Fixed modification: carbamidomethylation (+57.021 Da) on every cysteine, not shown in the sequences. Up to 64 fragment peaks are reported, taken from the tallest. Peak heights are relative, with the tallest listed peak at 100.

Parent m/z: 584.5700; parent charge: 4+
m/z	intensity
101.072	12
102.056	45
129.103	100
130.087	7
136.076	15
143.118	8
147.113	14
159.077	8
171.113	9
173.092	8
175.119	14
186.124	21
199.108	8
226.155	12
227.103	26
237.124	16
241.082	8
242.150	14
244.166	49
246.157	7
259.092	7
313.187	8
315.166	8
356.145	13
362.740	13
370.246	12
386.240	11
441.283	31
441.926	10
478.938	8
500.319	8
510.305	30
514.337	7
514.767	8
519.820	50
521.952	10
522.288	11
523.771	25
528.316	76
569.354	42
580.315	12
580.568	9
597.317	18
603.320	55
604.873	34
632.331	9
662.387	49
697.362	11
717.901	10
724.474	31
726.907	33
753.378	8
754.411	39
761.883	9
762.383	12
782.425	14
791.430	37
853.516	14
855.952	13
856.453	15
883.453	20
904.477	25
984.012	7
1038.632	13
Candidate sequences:
1. KAGLASPEEEDAVGKEPLKAAPK	confident
PTMs: none
Formula: C102H171N27O35
Theoretical neutral mass: 2334.2431 Da
Error: +3.3 ppm
Explained intensity: 84%
Source protein: Protein timeless homolog (TIMELESS, Q9UNS1)
Organism: Homo sapiens
Neutral mass: 2334.251 Da
Stretches of unproven order: K1-L4, G14-K15, P17-L18
What each peak is: 102.056 -> imm E, 129.103 -> y1-H2O, 130.087 -> y1-NH3, 143.118 -> int. GL-CO, 147.113 -> y1, 159.077 -> int. AS, 171.113 -> int. GL, 186.124 -> int. GK, 199.108 -> int. PE-CO, 226.155 -> y2-H2O, 227.103 -> int. PE, 241.082 -> int. EE-H2O, 242.150 -> int. AGL, 244.166 -> y2, 259.092 -> int. EE, 313.187 -> b7(2+), 315.166 -> int. GKE, 356.145 -> int. PEE, 362.740 -> y7(2+), 370.246 -> b4, 386.240 -> y4, 441.283 -> b5, 441.926 -> y13(3+), 500.319 -> a6, 510.305 -> b6-H2O, 514.337 -> y5, 519.820 -> y10(2+), 528.316 -> b6, 569.354 -> y11(2+), 580.315 -> parent-NH3(4+), 580.568 -> parent-NH3(4+)+i, 603.320 -> y17(3+), 604.873 -> y12(2+), 632.331 -> y18(3+), 662.387 -> y13(2+), 717.901 -> y14-H2O(2+), 724.474 -> y7, 726.907 -> y14(2+), 754.411 -> b8, 782.425 -> y15-H2O(2+), 791.430 -> y15(2+), 853.516 -> y8, 855.952 -> y16(2+), 856.453 -> y16(2+)+i, 883.453 -> b9, 904.477 -> y17(2+), 1038.632 -> y10

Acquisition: The origin of the sample is Homo sapiens. Conditions of this sample: strain: K562; material: cytoplasmic fraction; extract: total protein; method: nanoLC-MS/MS Q Exactive Plus, data-dependent. Digested with trypsin. Method used for fragmentation: HCD.